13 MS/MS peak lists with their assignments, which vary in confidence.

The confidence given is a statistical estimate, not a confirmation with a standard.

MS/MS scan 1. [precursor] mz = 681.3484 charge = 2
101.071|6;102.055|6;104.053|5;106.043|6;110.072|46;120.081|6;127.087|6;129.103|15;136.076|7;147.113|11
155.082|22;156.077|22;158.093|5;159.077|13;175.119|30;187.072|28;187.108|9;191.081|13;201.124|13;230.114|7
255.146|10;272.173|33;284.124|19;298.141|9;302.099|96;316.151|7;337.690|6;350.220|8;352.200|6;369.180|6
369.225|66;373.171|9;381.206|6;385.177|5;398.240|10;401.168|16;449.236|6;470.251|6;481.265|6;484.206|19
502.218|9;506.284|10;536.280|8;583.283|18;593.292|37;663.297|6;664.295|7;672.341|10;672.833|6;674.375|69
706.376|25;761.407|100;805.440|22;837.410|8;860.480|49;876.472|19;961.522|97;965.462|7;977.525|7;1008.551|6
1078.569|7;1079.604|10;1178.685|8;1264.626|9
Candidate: DADVTVSPAHPPR
Confidence: 90%
Chemical formula: C58H92N18O20 | Monoisotopic mass: 1360.6735 Da | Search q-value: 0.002
Ions assigned:
761.407 → y7+
961.522 → y9+
302.099 → b3+
674.375 → y6+
369.225 → y3+
860.480 → y8+
110.072 → H immonium
272.173 → y2+
175.119 → y1+
187.072 → b2+
484.206 → b5-H2O+
401.168 → b4+
159.077 → a2+
201.124 → int(VT)
672.341 → p-H2O++
255.146 → y2-NH3+
506.284 → y4+
298.141 → int(DVT-H2O)
502.218 → b5+
373.171 → a4+
187.108 → int(VS)
316.151 → int(DVT)
672.833 → p-NH3++
381.206 → y7++
352.200 → y3-NH3+
337.690 → y6++
481.265 → y9++
158.093 → y1-NH3+

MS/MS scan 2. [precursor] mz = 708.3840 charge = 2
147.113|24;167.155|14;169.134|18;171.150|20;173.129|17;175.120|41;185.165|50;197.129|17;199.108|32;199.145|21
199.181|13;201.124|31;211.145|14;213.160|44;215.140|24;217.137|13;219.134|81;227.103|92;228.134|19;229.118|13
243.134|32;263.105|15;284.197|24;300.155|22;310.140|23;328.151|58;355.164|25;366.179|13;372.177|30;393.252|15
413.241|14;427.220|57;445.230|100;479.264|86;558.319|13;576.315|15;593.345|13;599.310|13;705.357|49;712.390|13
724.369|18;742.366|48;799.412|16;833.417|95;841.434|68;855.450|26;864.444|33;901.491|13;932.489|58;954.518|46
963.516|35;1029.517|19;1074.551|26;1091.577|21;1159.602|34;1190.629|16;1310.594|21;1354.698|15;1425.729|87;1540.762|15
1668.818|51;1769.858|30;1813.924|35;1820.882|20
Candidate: LVAEGLSNADIGTR
Confidence: 55%
Ions assigned:
833.417 → y8+
185.165 → a2+
213.160 → b2+
175.120 → y1+
855.450 → b9+
284.197 → b3+
413.241 → b4+

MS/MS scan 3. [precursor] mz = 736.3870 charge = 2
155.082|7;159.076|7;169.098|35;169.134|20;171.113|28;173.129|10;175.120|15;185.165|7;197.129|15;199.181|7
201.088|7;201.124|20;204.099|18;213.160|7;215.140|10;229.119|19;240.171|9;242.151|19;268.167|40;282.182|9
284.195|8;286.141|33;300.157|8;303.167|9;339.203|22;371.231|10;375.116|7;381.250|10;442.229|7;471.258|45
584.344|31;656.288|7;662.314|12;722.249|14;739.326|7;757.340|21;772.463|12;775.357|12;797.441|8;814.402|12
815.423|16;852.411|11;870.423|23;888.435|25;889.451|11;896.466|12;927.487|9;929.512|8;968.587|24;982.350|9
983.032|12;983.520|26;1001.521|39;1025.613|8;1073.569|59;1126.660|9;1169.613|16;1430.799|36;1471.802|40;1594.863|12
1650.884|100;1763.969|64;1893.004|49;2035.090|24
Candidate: LSDGDSVTILPAVAGG
Confidence: 90%
Chemical formula: C63H106N16O24 | Monoisotopic mass: 1470.7566 Da | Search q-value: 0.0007
Ions assigned:
471.258 → y6+
268.167 → int(PAV)
1001.521 → b10+
584.344 → y7+
888.435 → b9+
870.423 → b9-H2O+
339.203 → int(PAVA)
757.340 → b8-H2O+
201.124 → b2+
242.151 → int(AVA)
204.099 → y3+
1169.613 → b12+
775.357 → b8+
381.250 → int(LPAV)
173.129 → a2+
303.167 → y4+
282.182 → int(LPA)
656.288 → b7-H2O+
375.116 → int(SDGD)

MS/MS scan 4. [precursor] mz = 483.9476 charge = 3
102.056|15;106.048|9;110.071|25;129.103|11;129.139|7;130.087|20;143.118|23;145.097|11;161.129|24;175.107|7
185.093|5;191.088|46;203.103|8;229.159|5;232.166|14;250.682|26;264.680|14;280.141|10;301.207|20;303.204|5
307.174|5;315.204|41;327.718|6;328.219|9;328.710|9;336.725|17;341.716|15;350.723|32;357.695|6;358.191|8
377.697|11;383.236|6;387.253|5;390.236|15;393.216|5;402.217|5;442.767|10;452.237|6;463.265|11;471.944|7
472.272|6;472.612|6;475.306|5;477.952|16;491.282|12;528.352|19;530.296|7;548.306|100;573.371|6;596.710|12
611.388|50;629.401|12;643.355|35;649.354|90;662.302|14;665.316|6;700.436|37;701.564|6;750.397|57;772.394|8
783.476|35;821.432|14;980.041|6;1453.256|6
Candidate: no peptide assigned

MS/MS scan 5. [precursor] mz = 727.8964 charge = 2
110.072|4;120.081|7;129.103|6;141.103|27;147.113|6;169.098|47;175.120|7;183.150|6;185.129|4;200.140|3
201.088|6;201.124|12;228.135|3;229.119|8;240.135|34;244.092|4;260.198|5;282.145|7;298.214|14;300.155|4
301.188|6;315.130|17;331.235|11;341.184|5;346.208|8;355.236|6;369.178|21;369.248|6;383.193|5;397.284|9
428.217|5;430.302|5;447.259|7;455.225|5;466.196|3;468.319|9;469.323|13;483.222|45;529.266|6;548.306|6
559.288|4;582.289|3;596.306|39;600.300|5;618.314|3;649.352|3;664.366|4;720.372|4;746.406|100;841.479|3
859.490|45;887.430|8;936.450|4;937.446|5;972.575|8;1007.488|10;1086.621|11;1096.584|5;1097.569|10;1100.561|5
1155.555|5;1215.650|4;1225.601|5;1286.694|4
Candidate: [Delta:H(2)C(2)]-AAAENIIPTTTGAAK
Confidence: 90%
Monoisotopic mass: 1453.7777 Da | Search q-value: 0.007
Ions assigned:
746.406 → y8+
169.098 → b2+
859.490 → y9+
483.222 → b5+
596.306 → b6+
240.135 → b3+
141.103 → a2+
369.178 → b4+
315.130 → int(AEN)
201.124 → y2-NH3+
1086.621 → y11+
972.575 → y10+
346.208 → y4+
447.259 → y5+
282.145 → int(PTT-H2O)
548.306 → y6+
529.266 → int(PTTTGA)
147.113 → y1+
201.088 → int(AE)
129.103 → y1-H2O+
341.184 → a4+
428.217 → int(AENI)
455.225 → a5+
300.155 → int(PTT)
1286.694 → y13+
244.092 → int(EN)
841.479 → y9-H2O+
228.135 → int(NI)
466.196 → b5-NH3+
649.352 → y7+
200.140 → y2-H2O+

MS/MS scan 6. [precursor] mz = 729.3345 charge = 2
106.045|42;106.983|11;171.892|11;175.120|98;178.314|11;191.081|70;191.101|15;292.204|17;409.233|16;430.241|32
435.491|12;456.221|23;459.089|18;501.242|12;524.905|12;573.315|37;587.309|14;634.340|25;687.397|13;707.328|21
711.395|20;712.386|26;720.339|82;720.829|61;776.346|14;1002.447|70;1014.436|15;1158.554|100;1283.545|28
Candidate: PSDRPESSTGPGDR
Confidence: 90%
Chemical formula: C57H92N20O25 | Monoisotopic mass: 1456.6542 Da | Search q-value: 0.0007
Ions assigned:
1158.554 → y11+
175.120 → y1+
720.339 → p-H2O++
1002.447 → y10+
720.829 → p-NH3++
1283.545 → b13+
456.221 → b4+
1014.436 → b10+
776.346 → y8+
501.242 → y5+

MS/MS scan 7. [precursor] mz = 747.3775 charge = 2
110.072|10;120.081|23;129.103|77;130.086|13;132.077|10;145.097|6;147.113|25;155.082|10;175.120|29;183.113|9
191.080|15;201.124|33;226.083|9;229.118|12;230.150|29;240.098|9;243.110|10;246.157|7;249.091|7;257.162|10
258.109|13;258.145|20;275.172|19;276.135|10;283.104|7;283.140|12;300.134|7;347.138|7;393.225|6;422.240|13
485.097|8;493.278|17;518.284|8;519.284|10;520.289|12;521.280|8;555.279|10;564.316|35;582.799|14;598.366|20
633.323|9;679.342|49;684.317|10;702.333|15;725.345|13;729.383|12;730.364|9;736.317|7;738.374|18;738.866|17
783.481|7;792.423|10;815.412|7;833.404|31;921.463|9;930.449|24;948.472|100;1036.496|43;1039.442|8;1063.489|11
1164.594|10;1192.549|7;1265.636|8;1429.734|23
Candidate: EVTKDEIN[Deamidated]AAFQK
Confidence: 99%
Chemical formula: C65H104N16O24 | Monoisotopic mass: 1492.7409 Da | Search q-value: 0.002
Ions assigned:
129.103 → y1-H2O+
679.342 → y6+
1036.496 → y9+
564.316 → y5+
201.124 → a2+
230.150 → int(TK)
147.113 → y1+
930.449 → b8+
120.081 → F immonium
258.145 → y2-NH3+
275.172 → y2+
738.374 → p-H2O++
738.866 → p-NH3++
493.278 → y4+
702.333 → b6+
582.799 → y10++
258.109 → int(N[Deamidated]AA)
130.086 → y1-NH3+
422.240 → y3+
229.118 → b2+
792.423 → y7+
276.135 → int(FQ)
257.162 → y2-H2O+
684.317 → b6-H2O+
555.279 → b5-H2O+
1164.594 → y10+
921.463 → y8+
633.323 → y11++
1265.636 → y11+
815.412 → b7+

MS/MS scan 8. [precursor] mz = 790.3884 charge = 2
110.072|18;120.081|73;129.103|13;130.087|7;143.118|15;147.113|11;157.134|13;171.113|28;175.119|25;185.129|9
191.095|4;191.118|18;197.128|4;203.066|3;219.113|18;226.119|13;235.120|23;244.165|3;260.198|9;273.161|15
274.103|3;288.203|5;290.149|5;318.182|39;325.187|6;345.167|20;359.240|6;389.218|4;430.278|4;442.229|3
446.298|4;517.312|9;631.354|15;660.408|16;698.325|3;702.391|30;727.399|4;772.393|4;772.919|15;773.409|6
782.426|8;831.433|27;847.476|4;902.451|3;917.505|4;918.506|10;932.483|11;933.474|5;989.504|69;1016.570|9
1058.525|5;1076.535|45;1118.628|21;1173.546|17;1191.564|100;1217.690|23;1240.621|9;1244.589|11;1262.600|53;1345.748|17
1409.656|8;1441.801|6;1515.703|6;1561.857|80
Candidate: VAFAN[Deamidated]SGTEANSAAIR
Confidence: 99%
Chemical formula: C66H106N20O25 | Monoisotopic mass: 1578.7638 Da | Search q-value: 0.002
Ions assigned:
1191.564 → y12+
120.081 → F immonium
989.504 → y10+
1262.600 → y13+
1076.535 → y11+
318.182 → b3+
702.391 → y7+
171.113 → b2+
831.433 → y8+
175.119 → y1+
219.113 → int(AF)
191.118 → int(AF-CO)
1173.546 → y12-H2O+
631.354 → y6+
143.118 → a2+
157.134 → int(AI-CO)
1244.589 → y13-H2O+
932.483 → y9+
517.312 → y5+
185.129 → int(AI)
359.240 → y3+
290.149 → int(AFA)
288.203 → y2+
1058.525 → y11-H2O+
430.278 → y4+
389.218 → b4+
203.066 → int(N[Deamidated]S)
274.103 → int(AN[Deamidated]S)

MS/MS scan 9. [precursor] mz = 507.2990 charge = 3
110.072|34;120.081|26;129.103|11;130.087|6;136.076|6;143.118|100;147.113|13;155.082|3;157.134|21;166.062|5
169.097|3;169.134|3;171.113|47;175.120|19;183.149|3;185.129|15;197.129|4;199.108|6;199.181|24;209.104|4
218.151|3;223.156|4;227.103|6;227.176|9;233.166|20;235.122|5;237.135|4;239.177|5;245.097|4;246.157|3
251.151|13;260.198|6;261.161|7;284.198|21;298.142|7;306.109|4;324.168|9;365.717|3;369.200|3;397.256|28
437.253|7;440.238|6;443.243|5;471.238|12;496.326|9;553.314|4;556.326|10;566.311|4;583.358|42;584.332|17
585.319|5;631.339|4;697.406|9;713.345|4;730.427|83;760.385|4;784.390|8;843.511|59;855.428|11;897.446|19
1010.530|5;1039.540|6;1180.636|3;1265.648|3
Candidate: ILLGLIHEGEGVAAK
Confidence: 90%
Chemical formula: C69H118N18O20 | Monoisotopic mass: 1518.8770 Da | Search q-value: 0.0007
Ions assigned:
110.072 → H immonium
199.181 → a2+
897.446 → y9+
147.113 → y1+
129.103 → y1-H2O+
227.176 → b2+
130.087 → y1-NH3+
1010.530 → y10+
631.339 → y7+
760.385 → y8+
1180.636 → y12+
218.151 → y2+

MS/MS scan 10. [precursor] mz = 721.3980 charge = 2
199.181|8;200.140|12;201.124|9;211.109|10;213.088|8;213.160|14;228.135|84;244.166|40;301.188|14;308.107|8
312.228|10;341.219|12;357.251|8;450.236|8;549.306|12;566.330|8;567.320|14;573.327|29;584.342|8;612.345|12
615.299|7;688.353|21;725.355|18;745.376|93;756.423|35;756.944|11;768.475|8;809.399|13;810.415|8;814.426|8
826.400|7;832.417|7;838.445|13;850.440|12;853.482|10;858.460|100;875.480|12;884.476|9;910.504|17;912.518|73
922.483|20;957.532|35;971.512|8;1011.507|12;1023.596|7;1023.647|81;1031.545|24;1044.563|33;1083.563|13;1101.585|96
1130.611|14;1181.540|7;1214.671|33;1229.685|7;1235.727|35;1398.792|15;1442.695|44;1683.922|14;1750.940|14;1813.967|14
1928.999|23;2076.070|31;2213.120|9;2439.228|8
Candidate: LNLGSVIGN[Deamidated]SELPK
Confidence: 99%
Chemical formula: C63H108N16O22 | Monoisotopic mass: 1440.7824 Da | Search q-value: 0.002
Ions assigned:
858.460 → y8+
1101.585 → y11+
745.376 → y7+
228.135 → b2+
244.166 → y2+
957.532 → y9+
1214.671 → y12+
1044.563 → y10+
573.327 → y5+
688.353 → y6+
213.160 → int(VI)
567.320 → b6-NH3+
1083.563 → y11-H2O+
200.140 → a2+
341.219 → b3+
211.109 → b2-NH3+
566.330 → b6-H2O+
584.342 → b6+
357.251 → y3+

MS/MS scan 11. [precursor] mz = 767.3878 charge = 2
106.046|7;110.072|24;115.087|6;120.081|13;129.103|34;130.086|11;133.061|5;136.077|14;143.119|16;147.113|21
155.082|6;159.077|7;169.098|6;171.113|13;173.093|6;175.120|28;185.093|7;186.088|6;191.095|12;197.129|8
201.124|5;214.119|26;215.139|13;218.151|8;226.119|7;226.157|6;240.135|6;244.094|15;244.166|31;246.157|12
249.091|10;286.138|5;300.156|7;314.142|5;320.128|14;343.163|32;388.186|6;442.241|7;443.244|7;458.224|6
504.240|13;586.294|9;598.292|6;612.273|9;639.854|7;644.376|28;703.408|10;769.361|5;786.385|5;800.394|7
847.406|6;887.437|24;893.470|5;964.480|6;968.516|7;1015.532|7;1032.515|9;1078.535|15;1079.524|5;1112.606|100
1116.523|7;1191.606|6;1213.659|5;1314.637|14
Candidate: VNELGGPLAAHQDVN
Confidence: 80%
Ions assigned:
343.163 → b3+
214.119 → b2+
110.072 → H immonium
1078.535 → y11+
612.273 → y5+
964.480 → y9+
1191.606 → y12+
133.061 → y1+

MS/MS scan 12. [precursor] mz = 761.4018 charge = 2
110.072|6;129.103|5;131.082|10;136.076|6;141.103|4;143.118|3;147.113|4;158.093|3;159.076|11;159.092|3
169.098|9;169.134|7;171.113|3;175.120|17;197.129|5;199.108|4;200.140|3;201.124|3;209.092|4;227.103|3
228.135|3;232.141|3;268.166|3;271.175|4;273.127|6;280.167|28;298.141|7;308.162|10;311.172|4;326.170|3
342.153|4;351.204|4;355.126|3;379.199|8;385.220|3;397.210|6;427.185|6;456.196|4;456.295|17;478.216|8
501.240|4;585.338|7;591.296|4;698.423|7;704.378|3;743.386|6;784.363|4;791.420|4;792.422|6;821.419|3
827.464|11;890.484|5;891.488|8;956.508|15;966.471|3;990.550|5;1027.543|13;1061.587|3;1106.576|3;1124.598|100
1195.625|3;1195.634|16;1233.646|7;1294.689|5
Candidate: EPVAPAEELEPLAR isolated at M+1
Confidence: 99%
Chemical formula: C67H109N17O23 | Monoisotopic mass: 1519.7882 Da | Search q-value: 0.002
Ions assigned:
1124.598 → y10+
175.120 → y1+
456.295 → y4+
1195.634 → y11+
956.508 → y8+
1027.543 → y9+
827.464 → y7+
308.162 → b3-H2O+
169.098 → int(AP)
379.199 → b4-H2O+
585.338 → y5+
298.141 → int(PAE)
698.423 → y6+
169.134 → int(PV-CO)
397.210 → b4+
427.185 → int(PAEE)
197.129 → int(PV)
209.092 → b2-H2O+
141.103 → int(AP-CO)
199.108 → a2+
158.093 → y1-NH3+
268.166 → int(PVA)
326.170 → b3+
171.113 → int(VA)
143.118 → int(VA-CO)
227.103 → b2+

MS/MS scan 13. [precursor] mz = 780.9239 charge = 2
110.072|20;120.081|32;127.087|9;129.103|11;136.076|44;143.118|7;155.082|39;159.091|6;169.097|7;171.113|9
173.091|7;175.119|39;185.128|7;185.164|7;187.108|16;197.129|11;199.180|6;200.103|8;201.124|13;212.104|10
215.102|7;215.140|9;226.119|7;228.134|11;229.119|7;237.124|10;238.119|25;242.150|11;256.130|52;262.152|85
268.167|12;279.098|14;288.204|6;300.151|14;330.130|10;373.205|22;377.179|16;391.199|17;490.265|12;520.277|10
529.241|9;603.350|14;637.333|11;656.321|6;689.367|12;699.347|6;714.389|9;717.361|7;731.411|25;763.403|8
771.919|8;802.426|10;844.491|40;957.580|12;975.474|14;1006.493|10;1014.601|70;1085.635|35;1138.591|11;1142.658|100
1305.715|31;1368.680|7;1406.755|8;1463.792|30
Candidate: PGTYGAGLLQLIDSR
Confidence: 99%
Chemical formula: C69H113N19O22 | Monoisotopic mass: 1559.8308 Da | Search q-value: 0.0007
Ions assigned:
1142.658 → y11+
262.152 → y2+
1014.601 → y9+
256.130 → b3+
136.076 → Y immonium
844.491 → y7+
155.082 → b2+
175.119 → y1+
1085.635 → y10+
1305.715 → y12+
1463.792 → y14+
731.411 → y6+
238.119 → b3-H2O+
377.179 → y3+
603.350 → y5+
201.124 → int(ID-CO)
689.367 → a8+
957.580 → y8+
490.265 → y4+
242.150 → int(LQ)
228.134 → a3+
529.241 → b6-H2O+
127.087 → a2+
171.113 → int(GL)
714.389 → y6-NH3+
771.919 → p-H2O++
1406.755 → y13+
143.118 → int(GL-CO)
717.361 → b8+
229.119 → int(ID)
699.347 → b8-H2O+

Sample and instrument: The sample comes from Streptomyces rimosus subsp. rimosus. Protease used: trypsin. The instrument was Q Exactive HF. Note that fragments of known charge are reported as if singly charged.